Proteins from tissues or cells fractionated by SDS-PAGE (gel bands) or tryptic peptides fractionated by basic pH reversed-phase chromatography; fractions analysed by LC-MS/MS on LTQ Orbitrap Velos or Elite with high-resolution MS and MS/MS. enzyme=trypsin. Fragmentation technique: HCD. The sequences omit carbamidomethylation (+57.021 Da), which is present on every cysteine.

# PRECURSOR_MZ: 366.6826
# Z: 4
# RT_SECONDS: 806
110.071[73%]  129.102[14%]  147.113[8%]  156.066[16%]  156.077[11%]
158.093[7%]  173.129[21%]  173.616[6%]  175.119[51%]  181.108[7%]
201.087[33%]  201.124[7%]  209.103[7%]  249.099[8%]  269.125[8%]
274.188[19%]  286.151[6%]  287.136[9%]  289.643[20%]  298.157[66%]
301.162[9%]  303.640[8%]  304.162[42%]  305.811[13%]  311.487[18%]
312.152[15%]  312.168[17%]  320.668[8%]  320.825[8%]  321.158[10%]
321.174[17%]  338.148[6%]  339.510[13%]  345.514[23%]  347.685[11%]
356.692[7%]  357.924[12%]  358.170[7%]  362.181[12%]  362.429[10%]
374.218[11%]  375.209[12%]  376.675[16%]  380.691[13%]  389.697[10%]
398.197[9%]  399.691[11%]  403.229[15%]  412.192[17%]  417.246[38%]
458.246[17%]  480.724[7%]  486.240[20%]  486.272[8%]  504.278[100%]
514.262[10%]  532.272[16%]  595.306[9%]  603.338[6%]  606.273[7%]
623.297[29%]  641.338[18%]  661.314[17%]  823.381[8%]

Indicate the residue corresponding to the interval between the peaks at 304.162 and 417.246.
Gap 113.084: leucine or isoleucine (L/I), residue mass 113.084.

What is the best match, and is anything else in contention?
* GSRGQHQ(deam)AHSLER: high

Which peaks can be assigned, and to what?
110.071 imm H; 158.093 y1-NH3; 173.129 int SL-CO; 175.119 y1; 181.108 int AH-CO; 201.087 int Q(deam)A; 201.124 int SL; 209.103 int AH; 286.151 y2-H2O; 287.136 y2-NH3; 301.162 b3; 303.640 b6-NH3++; 304.162 y2; 312.152 b6++; 312.168 y5-H2O++; 321.174 y5++; 338.148 int HQ(deam)A; 347.685 y6-H2O++; 356.692 y6++; 362.181 precursor-H2O++++; 362.429 precursor-NH3++++; 376.675 b7++; 412.192 b8++; 417.246 y3; 458.246 a5; 480.724 b9++; 486.240 b5; 486.272 y4-H2O; 504.278 y4; 595.306 a6; 606.273 b6-NH3; 623.297 b6; 641.338 y5; 823.381 b8

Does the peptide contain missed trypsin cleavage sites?
Yes, 1; the enzyme did not cut after R3.

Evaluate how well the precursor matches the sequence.
Against the calculated m/z of 366.6829, the error is -0.8 ppm.

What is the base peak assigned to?
The ion observed at m/z 504.278 is y4. It represents the last 4 residues (SLER), charge 1+.